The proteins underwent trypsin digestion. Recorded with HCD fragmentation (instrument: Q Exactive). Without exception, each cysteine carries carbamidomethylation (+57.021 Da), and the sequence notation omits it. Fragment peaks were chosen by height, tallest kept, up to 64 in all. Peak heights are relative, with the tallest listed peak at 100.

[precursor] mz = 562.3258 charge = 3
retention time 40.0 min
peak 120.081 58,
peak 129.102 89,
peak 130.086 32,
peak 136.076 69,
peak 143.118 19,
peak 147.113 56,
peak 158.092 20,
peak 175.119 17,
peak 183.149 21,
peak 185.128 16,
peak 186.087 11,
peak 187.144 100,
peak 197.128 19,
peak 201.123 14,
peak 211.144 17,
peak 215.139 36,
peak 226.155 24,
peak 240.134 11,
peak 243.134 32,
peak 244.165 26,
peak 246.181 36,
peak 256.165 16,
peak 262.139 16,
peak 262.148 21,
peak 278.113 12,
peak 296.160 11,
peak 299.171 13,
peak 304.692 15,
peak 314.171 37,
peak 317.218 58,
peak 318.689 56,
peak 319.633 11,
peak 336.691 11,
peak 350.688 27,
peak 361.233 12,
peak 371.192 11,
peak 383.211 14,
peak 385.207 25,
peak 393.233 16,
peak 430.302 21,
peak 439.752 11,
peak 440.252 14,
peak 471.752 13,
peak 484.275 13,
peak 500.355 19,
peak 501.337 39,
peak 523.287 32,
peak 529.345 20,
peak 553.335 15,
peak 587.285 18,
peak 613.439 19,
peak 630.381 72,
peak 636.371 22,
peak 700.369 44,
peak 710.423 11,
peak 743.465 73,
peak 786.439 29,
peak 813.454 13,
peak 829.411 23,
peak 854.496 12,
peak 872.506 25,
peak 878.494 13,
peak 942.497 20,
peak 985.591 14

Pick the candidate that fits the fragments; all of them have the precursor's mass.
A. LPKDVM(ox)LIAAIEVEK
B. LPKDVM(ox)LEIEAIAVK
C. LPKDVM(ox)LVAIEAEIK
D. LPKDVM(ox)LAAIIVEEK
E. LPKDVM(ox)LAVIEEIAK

It is B, LPKDVM(ox)LEIEAIAVK.

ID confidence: almost certain, 99%
Fragment assignments:
129.102  y1-18
743.465  y7
630.381  y6
317.218  y3
147.113  y1
700.369  b6
501.337  y5
314.171  internal IEA
246.181  y2
130.086  y1-17
786.439  y14^2
350.688  b6^2
872.506  y8
385.207  internal EAIA
636.371  b6-64
430.302  y4
183.149  a2
942.497  b8
587.285  internal PKDVM(ox)
211.144  b2
256.165  internal AIA
553.335  b5
440.252  internal PKDV
985.591  y9
813.454  b7
878.494  b8-64
471.752  b8^2
854.496  y8-18
296.160  internal IEA-18